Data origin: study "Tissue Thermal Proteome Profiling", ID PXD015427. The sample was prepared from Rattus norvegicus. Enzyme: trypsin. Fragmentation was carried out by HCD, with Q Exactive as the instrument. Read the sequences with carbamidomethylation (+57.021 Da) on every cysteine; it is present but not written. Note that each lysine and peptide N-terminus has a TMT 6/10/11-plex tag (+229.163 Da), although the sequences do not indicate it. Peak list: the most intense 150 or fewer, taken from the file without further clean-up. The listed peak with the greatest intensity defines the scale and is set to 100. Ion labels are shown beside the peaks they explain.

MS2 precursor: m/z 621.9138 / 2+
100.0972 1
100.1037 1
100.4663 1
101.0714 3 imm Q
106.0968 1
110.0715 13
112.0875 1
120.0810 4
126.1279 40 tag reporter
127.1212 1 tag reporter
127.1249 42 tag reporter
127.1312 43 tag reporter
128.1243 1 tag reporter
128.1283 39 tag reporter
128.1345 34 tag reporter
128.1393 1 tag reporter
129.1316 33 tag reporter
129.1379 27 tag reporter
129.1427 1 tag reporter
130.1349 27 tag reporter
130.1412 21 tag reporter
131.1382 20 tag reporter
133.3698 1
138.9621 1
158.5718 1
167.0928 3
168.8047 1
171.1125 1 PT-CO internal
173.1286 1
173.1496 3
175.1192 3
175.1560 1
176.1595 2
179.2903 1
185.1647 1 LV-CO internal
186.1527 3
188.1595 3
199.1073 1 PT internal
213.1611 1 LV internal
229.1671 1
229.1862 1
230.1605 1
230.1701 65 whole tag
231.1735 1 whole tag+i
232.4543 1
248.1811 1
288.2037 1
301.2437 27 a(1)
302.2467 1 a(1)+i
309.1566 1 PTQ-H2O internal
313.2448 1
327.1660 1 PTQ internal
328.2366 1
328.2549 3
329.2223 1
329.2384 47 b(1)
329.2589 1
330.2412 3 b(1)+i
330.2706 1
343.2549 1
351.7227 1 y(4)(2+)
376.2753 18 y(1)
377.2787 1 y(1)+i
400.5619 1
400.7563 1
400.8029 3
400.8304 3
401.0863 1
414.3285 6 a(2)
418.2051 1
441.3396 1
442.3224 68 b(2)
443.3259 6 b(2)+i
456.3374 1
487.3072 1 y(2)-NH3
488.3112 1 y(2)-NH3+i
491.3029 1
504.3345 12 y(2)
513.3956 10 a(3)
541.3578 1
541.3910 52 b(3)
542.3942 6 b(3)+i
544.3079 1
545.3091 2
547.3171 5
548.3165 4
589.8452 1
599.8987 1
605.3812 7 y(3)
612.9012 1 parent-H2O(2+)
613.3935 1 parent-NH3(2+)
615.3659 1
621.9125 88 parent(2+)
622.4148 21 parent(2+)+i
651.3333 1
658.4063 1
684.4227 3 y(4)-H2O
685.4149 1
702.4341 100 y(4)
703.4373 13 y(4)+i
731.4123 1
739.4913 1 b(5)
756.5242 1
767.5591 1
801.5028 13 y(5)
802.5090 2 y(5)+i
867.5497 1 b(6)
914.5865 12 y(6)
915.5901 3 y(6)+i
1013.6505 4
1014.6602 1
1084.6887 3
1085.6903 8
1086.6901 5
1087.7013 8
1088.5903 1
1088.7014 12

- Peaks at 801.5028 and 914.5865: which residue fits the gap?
  The two peaks differ by 113.0837; this matches leucine or isoleucine (L/I), residue mass 113.0841.

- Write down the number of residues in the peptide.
  It has 7 residues.

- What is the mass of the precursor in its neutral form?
  Take the m/z, subtract 1.00728, multiply what remains by 2, and you get 1241.813 Da.

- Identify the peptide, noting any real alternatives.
  1. VLVPTQK	99%

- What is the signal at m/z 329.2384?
  Ion b(1) is the peak at m/z 329.2384: the first residue (V), charge 1+.

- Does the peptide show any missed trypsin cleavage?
  It has none.